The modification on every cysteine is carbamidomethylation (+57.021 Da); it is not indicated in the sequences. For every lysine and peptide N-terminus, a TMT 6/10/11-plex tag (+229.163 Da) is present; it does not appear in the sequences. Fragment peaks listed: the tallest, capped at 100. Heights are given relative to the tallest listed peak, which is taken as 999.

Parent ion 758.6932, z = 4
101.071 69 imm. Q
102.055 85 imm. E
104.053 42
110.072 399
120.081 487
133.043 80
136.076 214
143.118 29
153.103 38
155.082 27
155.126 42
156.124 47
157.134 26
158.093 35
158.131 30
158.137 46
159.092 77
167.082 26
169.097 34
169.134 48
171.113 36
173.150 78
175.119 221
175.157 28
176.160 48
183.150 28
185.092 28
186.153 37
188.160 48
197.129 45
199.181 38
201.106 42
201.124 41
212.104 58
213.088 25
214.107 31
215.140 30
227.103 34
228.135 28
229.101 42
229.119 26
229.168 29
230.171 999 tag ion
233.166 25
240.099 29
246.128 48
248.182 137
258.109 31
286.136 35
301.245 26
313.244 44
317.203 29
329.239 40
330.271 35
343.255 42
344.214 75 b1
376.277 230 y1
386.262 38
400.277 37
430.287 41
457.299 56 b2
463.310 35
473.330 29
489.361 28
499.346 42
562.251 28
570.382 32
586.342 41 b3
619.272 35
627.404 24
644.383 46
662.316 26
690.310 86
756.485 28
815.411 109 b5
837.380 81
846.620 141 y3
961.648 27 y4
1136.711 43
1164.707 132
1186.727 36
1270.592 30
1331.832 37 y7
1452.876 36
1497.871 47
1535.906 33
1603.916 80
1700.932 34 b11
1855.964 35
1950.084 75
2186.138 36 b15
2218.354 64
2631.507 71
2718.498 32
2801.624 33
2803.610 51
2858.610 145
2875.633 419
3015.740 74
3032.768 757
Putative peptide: NLENDVNSLKDQLEDLKK (high, 90%)
Modifications: only the fixed ones | Elemental formula: C121[13C]16H231N29[15N]4O42 | Intensity explained: 24% | Bond coverage: 8 of 17 | Protein match: Rho-associated protein kinase 2 (ROCK2, O75116) | Location: 528-545 | Species: Homo sapiens

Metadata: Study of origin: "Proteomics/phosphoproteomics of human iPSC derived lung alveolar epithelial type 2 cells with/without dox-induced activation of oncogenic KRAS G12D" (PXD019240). The sample was obtained from Homo sapiens. The sample: strain: iPSC line with NKX2-1 GFP and SFTPC tdTomato reporters; material: iPSC-derived alveolar epithelial type 2 cells; genotype: doxycycline-inducible KRAS G12D in AAVS1; extract: whole proteome; tmt mix: doxycycline vs vehicle. The protease here was trypsin. Spectra were acquired on Q Exactive HF-X. Multiply charged fragments may be listed at their singly charged m/z, since the data were charge-deconvoluted.